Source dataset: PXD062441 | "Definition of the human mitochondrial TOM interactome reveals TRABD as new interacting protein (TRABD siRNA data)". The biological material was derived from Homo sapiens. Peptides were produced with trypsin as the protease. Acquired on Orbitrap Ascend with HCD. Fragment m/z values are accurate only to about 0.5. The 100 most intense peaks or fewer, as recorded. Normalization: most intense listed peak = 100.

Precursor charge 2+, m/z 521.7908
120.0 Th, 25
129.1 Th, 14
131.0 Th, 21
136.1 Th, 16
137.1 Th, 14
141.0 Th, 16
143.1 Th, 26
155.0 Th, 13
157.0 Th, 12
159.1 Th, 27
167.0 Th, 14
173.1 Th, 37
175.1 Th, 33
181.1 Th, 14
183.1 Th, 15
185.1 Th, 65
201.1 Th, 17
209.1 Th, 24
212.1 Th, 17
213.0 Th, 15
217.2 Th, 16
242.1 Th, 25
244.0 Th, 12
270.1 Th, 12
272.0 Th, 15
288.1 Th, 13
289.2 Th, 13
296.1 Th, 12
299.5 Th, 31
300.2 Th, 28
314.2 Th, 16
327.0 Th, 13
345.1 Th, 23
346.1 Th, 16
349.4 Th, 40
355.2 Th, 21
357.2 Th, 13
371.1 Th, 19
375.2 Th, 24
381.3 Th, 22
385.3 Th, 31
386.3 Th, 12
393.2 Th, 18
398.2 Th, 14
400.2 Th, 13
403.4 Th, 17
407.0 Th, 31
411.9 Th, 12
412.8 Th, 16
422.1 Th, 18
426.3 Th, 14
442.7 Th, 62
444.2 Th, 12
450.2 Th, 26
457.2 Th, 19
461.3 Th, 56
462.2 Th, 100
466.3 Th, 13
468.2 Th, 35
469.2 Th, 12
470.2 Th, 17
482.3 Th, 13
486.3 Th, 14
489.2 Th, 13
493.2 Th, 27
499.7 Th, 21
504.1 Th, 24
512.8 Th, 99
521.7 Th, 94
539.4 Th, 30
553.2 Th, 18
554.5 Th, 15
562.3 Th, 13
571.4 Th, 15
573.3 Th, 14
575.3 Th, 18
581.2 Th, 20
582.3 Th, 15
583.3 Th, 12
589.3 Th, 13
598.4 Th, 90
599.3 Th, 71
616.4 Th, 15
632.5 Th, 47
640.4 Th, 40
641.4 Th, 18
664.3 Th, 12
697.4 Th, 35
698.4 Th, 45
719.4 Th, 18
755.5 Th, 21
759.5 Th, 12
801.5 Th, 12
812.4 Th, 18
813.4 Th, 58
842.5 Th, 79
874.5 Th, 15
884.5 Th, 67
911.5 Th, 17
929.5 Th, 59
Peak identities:
- 185.1: y1 +R(+10.01)
- 242.1: y2 +G
- 355.2: y3 +L
- 468.2: y4 +L
- 539.4: y5 +A
- 640.4: y6 +T
- 755.5: y7 +D
- 842.5: y8 +S
- 929.5: y9 +S
- 201.1: b2 +LS
- 575.3: b6
- 801.5: b8 +LL
- 911.5: y9-18
- 183.1: b2-18
- 173.1: a2
- 375.2: a4
- 512.8: precursor-18^2
- 469.2: y4+i
- 641.4: y6+i
Best match: LSSDTALLGR(+10.01)
Probability: 99%
Runners-up: -
Chemical formula: C37[13C]6H77N9[15N]4O16
Calculated monoisotopic mass: 1041.5694 Da
Error: -2.2 ppm
Explained intensity: 25%
Cleavages seen: 9 of 9
Organism: Homo sapiens
Order taken from the database: none